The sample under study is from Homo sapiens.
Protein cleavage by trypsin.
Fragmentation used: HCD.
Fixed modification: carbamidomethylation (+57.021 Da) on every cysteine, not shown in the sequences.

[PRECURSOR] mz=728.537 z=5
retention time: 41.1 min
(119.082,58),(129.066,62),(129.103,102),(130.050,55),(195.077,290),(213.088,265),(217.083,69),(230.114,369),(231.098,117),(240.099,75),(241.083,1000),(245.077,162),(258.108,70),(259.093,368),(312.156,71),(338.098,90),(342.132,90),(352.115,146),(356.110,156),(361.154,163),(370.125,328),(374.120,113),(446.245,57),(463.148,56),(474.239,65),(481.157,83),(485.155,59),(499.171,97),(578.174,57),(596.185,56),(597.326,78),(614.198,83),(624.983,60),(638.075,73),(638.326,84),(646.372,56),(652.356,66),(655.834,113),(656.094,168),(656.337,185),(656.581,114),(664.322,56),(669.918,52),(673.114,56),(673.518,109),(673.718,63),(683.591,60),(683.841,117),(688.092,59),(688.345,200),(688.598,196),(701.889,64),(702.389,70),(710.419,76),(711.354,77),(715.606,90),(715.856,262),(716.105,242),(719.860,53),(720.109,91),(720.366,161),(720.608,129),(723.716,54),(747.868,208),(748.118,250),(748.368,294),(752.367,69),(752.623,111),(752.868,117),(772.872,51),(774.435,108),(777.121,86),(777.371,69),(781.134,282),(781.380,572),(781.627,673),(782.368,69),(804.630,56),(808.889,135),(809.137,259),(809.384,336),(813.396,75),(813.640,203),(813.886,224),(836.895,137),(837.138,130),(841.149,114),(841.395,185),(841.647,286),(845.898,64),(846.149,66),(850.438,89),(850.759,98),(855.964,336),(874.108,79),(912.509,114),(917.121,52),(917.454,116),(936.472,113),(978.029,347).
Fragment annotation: 129.103 (y(1)-H2O) | 231.098 (a(2)) | 241.083 (b(2)-H2O) | 259.093 (b(2)) | 370.125 (b(3)-H2O) | 499.171 (b(4)-H2O) | 614.198 (b(5)-H2O) | 701.889 (y(12)++) | 702.389 (y(12)++ M+1) | 850.438 (y(22)+++) | 874.108 (y(23)+++) | 917.121 (y(24)+++) | 917.454 (y(24)+++ M+1)
What it could be:
1. EEEEDEQEASEEKASEEEKAWLMASRQQLAK isolated at M+1: 0.60
Observed mass: 3637.649 Da (M+1 peak)